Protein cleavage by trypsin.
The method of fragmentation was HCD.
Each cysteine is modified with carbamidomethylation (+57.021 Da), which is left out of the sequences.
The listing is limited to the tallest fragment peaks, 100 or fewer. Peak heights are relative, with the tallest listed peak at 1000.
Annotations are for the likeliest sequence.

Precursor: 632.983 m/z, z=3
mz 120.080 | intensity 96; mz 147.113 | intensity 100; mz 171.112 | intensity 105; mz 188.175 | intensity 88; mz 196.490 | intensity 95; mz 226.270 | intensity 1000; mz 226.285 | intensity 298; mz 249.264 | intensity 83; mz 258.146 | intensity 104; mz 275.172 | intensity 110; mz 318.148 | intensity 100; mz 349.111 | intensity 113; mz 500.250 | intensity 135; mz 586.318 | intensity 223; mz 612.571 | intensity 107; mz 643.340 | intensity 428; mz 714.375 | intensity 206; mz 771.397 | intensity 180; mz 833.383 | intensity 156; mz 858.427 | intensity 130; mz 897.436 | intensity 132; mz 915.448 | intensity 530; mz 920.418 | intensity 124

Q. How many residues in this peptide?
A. Peptide length = 19 residues.

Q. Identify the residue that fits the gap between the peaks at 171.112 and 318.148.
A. The separation is 147.036, consistent with methionine (M) with oxidation at residue mass 147.035.

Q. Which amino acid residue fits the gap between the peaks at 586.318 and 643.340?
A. The peaks are 57.022 apart, matching glycine (G) with residue mass 57.021.

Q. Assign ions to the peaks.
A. y1 +K at 147.113, y2 +Q at 275.172, y5 +PDV at 586.318, y6 +G at 643.340, y7 +A at 714.375, y8 +G at 771.397, y9 +S at 858.427, y10 +G at 915.448, b2 +VA at 171.112, b3 +M[Oxidation] at 318.148, y2-NH3 at 258.146, y10-H2O at 897.436, b5-H2O at 500.250

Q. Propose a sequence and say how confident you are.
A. {"VAM[Oxidation]LSYSTLGSGAGPDVQK": "99%"}

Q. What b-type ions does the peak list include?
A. b2 and b3.